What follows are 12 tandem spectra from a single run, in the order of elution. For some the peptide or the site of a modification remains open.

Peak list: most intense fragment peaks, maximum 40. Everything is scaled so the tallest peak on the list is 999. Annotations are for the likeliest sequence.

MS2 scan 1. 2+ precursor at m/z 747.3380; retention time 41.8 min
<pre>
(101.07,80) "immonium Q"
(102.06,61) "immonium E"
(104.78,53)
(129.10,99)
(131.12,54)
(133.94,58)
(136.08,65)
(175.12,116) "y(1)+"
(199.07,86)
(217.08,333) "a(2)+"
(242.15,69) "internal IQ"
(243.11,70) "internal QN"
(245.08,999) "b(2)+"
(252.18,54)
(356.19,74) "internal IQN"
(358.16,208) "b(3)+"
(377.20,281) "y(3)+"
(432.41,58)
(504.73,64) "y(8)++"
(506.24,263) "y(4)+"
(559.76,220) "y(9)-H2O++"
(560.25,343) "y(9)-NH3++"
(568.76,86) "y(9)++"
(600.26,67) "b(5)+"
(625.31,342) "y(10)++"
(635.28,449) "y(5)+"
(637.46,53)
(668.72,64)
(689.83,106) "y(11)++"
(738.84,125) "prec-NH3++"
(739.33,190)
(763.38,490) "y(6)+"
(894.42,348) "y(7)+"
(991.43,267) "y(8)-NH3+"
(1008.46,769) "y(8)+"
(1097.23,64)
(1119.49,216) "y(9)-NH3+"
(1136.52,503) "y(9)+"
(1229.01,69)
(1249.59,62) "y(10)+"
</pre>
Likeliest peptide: DEIQNMKEEMAR, firm

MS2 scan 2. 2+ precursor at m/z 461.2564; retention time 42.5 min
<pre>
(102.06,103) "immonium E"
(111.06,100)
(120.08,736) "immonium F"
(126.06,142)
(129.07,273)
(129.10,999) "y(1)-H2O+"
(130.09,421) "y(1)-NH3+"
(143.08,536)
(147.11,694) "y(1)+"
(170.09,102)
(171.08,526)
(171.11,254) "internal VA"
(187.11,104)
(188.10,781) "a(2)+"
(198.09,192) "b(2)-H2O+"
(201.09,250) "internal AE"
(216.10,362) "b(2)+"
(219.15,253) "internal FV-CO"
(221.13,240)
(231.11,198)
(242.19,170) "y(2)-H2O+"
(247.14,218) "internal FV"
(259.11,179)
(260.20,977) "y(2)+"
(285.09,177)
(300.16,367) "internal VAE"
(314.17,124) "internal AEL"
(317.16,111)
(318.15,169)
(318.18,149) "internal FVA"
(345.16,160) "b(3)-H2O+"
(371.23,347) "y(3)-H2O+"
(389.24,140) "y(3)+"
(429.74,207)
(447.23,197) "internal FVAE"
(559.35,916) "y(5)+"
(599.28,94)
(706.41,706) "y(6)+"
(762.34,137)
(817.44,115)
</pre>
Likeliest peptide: NTFVAELK, firm

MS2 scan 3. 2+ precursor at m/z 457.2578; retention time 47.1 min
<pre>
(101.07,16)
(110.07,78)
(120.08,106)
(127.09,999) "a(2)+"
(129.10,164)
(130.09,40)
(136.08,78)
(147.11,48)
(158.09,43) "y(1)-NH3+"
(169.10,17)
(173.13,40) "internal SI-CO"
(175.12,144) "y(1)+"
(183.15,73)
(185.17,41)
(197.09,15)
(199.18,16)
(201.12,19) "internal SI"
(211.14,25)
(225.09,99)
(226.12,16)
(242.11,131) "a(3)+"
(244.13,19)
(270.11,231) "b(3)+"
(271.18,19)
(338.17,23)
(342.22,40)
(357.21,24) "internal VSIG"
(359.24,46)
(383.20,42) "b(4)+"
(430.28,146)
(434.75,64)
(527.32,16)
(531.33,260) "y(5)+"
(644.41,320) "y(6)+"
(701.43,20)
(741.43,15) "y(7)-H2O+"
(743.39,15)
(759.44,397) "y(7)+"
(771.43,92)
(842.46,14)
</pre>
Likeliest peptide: PGDIVSIGR, good

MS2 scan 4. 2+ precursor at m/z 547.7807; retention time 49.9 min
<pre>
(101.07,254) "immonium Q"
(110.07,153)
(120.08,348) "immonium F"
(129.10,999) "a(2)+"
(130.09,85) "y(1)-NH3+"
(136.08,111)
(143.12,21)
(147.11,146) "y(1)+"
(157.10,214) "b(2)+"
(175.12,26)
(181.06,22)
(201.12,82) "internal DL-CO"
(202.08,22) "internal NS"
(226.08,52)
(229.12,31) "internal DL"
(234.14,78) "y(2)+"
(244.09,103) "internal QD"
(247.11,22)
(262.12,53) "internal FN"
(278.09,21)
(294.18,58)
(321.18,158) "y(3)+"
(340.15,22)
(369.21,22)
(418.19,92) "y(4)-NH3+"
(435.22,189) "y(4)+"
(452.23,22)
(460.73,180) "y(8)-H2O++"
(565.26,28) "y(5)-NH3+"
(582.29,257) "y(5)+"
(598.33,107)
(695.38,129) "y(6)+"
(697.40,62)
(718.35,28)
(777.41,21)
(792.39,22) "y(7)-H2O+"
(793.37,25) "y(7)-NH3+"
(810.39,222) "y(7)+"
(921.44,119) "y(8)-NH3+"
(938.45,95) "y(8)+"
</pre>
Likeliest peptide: GVQDLFNSSK, firm

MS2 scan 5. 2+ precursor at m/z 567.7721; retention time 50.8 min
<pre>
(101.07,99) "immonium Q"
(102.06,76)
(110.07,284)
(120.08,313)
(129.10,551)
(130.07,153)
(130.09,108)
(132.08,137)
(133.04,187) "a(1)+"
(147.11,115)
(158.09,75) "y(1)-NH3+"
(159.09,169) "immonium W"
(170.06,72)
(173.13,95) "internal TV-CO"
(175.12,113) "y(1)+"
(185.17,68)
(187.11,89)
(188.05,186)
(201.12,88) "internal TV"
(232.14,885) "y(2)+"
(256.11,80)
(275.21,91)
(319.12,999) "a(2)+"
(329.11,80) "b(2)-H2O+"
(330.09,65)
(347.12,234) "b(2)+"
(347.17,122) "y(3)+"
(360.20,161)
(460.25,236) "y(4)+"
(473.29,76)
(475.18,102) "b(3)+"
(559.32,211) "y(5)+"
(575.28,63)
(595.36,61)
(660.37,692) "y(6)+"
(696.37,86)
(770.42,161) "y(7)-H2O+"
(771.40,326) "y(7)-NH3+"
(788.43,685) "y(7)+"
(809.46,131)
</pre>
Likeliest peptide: C[Carbamidomethyl]WQTVIDGR, firm

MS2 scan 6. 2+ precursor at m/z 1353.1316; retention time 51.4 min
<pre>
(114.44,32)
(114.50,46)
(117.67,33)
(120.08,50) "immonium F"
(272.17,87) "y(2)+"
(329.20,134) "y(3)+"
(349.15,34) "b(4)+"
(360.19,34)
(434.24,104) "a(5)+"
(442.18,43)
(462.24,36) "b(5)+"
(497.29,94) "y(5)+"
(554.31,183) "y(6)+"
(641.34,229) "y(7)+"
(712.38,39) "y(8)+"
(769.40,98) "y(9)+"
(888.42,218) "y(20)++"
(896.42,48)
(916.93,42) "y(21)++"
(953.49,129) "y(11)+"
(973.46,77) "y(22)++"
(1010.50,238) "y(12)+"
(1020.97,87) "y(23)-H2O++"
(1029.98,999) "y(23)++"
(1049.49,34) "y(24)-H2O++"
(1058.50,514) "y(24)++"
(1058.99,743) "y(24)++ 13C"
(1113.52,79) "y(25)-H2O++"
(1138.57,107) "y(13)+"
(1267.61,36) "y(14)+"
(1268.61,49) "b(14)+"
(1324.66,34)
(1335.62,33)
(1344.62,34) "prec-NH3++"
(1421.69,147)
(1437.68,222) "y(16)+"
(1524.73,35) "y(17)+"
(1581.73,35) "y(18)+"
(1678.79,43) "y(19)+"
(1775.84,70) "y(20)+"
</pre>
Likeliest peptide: GFSGLQGP[Oxidation]P[Oxidation]GPPGSP[Oxidation]GEQGPSGASGPAGPR, fair

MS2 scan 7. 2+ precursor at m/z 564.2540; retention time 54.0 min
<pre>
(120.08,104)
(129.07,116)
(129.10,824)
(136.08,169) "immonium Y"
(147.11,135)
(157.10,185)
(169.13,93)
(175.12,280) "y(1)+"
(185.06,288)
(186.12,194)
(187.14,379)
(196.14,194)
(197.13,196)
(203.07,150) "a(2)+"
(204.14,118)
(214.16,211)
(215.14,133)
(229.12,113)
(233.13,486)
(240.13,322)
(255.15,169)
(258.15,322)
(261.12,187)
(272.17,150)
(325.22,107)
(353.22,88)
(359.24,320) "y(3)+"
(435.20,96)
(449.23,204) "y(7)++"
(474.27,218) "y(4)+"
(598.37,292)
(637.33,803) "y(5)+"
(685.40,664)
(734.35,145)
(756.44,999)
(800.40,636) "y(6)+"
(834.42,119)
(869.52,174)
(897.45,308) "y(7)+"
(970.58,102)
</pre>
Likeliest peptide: DDPYYDIAR, firm

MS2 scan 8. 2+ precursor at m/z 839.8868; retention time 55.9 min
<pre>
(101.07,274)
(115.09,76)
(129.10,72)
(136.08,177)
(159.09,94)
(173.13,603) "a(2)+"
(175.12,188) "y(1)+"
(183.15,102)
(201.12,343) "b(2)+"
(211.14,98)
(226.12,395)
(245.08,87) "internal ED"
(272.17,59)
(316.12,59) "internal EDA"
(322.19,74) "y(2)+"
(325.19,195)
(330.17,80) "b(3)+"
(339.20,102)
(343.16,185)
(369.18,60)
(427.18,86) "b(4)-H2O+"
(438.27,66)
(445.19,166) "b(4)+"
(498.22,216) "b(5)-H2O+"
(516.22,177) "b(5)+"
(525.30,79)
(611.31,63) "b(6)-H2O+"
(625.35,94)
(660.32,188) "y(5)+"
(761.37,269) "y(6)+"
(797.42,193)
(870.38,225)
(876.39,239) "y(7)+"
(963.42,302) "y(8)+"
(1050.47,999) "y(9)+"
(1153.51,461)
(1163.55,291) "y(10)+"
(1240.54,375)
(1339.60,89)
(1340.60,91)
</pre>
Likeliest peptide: SLEDALSSDTSGH[Carbamidomethyl]FR, fair

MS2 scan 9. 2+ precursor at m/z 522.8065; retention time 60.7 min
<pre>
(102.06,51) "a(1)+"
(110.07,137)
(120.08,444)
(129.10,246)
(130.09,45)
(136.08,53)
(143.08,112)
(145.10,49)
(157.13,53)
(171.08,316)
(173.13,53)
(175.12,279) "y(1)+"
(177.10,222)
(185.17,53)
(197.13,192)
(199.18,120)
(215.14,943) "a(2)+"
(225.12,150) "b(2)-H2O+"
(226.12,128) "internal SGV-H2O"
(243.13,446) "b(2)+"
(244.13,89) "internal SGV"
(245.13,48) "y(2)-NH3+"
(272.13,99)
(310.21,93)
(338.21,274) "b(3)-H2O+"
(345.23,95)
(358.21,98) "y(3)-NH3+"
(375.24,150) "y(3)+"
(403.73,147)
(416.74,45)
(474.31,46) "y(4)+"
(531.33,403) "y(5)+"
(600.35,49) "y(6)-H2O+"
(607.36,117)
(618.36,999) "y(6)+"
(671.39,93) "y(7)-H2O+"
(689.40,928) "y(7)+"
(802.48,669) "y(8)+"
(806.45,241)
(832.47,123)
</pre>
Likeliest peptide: ELLASGVLSR, firm

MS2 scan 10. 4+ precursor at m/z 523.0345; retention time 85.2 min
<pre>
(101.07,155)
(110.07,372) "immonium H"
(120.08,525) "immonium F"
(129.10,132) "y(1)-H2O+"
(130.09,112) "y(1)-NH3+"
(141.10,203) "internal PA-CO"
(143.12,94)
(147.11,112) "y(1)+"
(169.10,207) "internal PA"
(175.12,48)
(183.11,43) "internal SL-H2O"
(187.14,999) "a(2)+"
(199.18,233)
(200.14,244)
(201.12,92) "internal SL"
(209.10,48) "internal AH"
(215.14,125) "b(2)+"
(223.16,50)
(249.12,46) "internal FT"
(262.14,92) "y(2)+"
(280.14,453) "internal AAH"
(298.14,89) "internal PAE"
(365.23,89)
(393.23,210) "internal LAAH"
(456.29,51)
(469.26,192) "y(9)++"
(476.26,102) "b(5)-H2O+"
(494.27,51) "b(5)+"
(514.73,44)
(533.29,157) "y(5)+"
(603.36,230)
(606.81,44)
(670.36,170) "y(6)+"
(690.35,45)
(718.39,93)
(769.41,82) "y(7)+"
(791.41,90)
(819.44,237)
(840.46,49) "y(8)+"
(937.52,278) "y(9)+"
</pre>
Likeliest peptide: TLAAHLPAEFTPAVHASLDK, good

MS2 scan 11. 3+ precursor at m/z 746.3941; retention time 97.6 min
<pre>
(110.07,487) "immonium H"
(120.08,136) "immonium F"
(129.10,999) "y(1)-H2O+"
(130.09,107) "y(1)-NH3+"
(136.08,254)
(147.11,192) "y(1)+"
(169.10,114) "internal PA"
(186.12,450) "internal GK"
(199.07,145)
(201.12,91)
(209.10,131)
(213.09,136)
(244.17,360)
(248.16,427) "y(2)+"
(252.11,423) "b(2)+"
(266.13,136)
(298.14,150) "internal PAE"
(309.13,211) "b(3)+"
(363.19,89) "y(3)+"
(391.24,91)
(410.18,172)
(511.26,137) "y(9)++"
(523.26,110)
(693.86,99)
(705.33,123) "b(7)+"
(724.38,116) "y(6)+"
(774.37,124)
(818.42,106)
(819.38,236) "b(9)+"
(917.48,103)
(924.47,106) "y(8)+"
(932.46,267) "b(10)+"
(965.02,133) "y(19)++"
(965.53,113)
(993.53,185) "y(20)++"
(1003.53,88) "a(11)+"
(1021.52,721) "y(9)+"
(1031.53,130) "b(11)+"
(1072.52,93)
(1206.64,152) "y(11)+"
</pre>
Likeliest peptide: [Carbamyl]-AHGPGLEGGLVGKPAEFTIDTK, fair

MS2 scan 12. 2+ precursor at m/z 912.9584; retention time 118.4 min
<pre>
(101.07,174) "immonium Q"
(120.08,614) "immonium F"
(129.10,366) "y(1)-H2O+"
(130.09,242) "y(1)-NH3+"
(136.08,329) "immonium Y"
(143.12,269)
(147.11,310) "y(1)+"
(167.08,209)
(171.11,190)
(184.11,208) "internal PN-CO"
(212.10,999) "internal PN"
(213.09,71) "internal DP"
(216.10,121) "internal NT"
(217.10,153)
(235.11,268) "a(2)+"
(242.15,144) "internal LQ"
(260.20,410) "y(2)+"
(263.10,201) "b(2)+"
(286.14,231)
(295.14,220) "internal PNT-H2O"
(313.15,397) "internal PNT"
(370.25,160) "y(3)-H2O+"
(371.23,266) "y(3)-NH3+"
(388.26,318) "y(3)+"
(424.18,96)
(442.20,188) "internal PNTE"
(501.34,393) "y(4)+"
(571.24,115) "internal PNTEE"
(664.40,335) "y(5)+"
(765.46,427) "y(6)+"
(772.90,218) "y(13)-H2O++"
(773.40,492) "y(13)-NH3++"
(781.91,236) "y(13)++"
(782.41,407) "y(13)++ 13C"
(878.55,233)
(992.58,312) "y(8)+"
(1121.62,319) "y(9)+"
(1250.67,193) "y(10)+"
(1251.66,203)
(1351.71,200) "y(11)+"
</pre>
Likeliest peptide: FDPNTEENLTYLQLK, firm

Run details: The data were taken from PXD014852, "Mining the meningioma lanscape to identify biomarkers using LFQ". The sample was prepared from Homo sapiens. Snap-frozen tissue washed in PBS, lysed in 8 M urea with sonication, trypsin digested, C18 cleanup; 1 µg peptides on nano-LC Q Exactive, 240 min gradient, label-free DDA. Sample details: material: brain tumor tissue; clinical group: meningioma. Protein cleavage by trypsin. Tandem mass spectra were obtained on Q Exactive by means of HCD fragmentation.